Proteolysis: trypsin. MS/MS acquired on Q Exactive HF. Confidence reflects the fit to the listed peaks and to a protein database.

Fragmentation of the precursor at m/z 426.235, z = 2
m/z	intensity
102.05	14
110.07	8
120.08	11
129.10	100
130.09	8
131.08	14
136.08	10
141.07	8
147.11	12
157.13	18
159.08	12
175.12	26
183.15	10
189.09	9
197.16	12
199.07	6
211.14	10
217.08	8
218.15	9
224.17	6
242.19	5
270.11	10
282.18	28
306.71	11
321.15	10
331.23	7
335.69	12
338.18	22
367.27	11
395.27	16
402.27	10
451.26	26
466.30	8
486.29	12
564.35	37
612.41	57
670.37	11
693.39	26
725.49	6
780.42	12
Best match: ASELIYR, probability 0.98
Modified residues: none
Molecular formula: C38H62N10O12
Calculated monoisotopic mass: 850.4549 Da
Backbone bonds with an ion: 6 of 6
Neutral mass: 850.455 Da
Peak identities:
564.35: y4
693.39: y5
175.12: y1
451.26: y3
338.18: y2
131.08: a2
102.05: E immonium
780.42: y6
159.08: b2
270.11: b3-H2O
321.15: y2-NH3
136.08: Y immonium
141.07: b2-H2O